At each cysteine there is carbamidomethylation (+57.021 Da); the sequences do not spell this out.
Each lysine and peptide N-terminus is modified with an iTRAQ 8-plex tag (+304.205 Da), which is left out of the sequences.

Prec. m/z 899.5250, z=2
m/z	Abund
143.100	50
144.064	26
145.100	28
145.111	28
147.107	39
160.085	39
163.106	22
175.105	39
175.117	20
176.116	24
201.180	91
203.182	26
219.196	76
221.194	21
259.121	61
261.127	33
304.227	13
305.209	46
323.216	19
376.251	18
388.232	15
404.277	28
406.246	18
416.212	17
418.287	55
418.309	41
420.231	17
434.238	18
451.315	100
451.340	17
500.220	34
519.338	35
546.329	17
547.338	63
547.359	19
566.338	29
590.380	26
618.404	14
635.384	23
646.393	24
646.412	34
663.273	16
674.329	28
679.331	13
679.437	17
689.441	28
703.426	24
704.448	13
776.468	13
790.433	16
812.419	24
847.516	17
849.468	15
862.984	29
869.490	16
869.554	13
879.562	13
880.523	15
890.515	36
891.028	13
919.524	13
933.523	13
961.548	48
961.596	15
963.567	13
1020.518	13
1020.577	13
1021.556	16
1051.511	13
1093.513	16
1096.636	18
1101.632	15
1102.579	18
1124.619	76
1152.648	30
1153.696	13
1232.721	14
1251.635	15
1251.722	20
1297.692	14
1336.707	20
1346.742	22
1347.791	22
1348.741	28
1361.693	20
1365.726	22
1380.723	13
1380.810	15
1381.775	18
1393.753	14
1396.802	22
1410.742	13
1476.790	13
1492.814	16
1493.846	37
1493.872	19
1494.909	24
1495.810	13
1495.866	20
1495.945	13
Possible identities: {"LEVGSETVIDK": "confident, 99%"}
Elemental formula: C65[13C]14H136N18[15N]2O26; Theoretical neutral mass: 1797.0345 Da; Error: +0.5 ppm; Share of listed intensity explained: 19%; Neutral mass: 1797.035 Da
Labelled peaks:
mz,ion
451.32,y1
566.34,y2
679.44,y3
879.56,y5
1152.65,y8
1251.72,y9
547.34,b2
646.41,b3
703.43,b4
919.52,b6
1020.58,b7
1232.72,b9
1101.63,b8-H2O
519.34,a2
618.40,a3
890.52,precursor-H2O++
891.03,precursor-NH3++

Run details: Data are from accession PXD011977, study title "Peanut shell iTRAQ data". This one is from Arachis hypogaea. Sample details: run type: fraction series; material: shell; extract: high-pH reversed-phase peptide fraction; itraq channels: mixed treatment conditions. Digestion was done with trypsin. Note that the instrument was TripleTOF 5600.